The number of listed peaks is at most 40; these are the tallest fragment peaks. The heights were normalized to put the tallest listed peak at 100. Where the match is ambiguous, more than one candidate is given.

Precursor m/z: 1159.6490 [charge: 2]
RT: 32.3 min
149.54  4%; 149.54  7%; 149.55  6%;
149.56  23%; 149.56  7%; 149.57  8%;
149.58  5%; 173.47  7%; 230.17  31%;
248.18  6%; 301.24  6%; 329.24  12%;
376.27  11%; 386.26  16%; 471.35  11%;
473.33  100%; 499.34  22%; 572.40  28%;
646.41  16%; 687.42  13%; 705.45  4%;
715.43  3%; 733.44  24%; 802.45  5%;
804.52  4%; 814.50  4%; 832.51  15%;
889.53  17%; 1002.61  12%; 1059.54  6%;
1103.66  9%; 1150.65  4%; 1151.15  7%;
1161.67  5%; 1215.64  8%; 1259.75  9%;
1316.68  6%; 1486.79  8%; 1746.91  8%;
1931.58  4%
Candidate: [+229.1629]-VGIFSVGLTGVQEDDVPK[+229.1629] [secure, 99%]
Mods: a TMT 6/10/11-plex tag on the N-terminus and a TMT 6/10/11-plex tag on K18; Explained intensity: 84%; Bonds covered: 15 of 17; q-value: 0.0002; Order not fixed by the main ion series: G10-V11, Q12-E13
Fragment ions:
mz,ion
376.27,y1
473.33,y2
572.40,y3
687.42,y4
802.45,y5
1059.54,y7
1215.64,y9
1316.68,y10
1486.79,y12
329.24,b1
386.26,b2
499.34,b3
646.41,b4
733.44,b5
832.51,b6
889.53,b7
1002.61,b8
1103.66,b9
1259.75,b11
1746.91,b15
715.43,b5-18
814.50,b6-18
301.24,a1
471.35,a3
705.45,a5
804.52,a6
1150.65,p-18^2
230.17,intact tag
1151.15,p-18^2 13C

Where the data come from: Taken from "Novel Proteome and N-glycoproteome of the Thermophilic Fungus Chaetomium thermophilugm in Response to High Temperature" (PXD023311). Sampled organism(s): Thermochaetoides thermophila. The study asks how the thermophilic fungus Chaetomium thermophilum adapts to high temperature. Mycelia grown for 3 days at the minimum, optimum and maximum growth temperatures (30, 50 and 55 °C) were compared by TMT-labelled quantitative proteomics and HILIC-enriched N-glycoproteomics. Conditions of this sample: strain: CGMCC 3.17990; material: mycelium; medium: CCM medium; time: 3 days growth; temperature: 30, 50 and 55 °C mixed in one TMT set; fraction: 3. Digestion of the proteins employed trypsin. Acquired on Q Exactive Plus with HCD.